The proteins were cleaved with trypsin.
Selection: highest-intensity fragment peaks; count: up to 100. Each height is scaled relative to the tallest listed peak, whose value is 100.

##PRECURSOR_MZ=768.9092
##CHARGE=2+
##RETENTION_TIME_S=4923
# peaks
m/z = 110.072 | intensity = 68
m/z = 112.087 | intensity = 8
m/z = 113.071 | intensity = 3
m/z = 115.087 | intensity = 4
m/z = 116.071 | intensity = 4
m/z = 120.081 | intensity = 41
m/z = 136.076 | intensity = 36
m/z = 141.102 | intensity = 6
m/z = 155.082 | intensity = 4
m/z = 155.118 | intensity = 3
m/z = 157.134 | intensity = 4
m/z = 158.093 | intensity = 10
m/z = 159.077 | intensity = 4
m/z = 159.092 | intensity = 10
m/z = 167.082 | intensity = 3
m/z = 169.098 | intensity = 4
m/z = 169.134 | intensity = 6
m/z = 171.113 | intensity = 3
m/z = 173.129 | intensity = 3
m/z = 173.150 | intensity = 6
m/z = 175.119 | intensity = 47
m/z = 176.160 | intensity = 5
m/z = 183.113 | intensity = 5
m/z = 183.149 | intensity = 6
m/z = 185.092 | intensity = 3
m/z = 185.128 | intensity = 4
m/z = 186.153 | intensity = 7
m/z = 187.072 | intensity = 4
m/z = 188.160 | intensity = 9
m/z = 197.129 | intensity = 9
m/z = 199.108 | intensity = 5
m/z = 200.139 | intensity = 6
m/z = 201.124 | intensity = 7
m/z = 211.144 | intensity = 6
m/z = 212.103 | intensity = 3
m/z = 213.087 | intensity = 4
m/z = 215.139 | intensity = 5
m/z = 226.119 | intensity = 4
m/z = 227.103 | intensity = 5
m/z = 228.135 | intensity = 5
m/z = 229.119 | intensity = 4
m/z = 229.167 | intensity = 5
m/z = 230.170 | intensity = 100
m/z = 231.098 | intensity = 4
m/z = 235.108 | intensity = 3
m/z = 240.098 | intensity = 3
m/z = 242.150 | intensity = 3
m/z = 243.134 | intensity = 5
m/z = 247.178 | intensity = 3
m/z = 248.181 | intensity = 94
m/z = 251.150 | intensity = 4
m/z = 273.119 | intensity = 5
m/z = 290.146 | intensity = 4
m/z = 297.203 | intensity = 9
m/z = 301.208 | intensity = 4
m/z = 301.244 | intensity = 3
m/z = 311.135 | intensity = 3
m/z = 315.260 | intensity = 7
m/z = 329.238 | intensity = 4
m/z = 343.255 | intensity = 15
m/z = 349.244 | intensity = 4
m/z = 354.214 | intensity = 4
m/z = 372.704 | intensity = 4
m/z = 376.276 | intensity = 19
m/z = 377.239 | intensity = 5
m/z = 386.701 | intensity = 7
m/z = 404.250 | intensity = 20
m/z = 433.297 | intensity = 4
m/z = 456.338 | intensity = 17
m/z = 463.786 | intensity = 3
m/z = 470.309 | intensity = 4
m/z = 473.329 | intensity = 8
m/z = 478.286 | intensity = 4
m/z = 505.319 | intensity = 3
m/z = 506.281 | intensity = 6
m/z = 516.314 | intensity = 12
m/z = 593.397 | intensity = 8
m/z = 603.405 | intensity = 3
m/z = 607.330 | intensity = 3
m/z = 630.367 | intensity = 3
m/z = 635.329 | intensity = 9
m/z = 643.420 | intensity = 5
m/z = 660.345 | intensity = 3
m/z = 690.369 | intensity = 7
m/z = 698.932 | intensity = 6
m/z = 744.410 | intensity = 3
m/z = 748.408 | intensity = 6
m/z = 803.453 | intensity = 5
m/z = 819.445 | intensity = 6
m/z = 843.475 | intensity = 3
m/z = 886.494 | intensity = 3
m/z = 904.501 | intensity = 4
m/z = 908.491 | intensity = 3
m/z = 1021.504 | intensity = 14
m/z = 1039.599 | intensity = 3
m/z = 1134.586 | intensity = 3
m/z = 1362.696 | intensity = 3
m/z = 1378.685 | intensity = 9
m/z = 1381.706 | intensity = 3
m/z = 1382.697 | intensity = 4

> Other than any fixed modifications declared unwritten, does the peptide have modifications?
Yes, record a TMT 6/10/11-plex tag on the N-terminus.

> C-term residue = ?
Arginine, i.e. R.

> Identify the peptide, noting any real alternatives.
1. [TMT6plex]-FEELASDLIDR (99%)

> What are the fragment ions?
112.087 -> imm. R-NH3; 120.081 -> imm. F; 158.093 -> y1-NH3; 175.119 -> y1; 230.170 -> whole tag; 273.119 -> y2-NH3; 290.146 -> y2; 349.244 -> a1; 377.239 -> b1; 478.286 -> a2; 506.281 -> b2; 516.314 -> y4; 607.330 -> a3; 635.329 -> b3; 748.408 -> b4; 819.445 -> b5; 1021.504 -> b7; 1134.586 -> b8; 1362.696 -> b10

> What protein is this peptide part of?
Chaperone protein dnaK2 (dnaK2, P50021), residues 299 to 309 (not unique: other genes encoding it, 2).

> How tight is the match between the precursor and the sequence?
The calculated m/z comes out at 768.9090, for an error of +0.3 ppm.

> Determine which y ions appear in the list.
y1, y2 and y4.

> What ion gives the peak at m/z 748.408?
The m/z 748.408 peak is b4, meaning the first 4 residues (FEEL), charge 1+.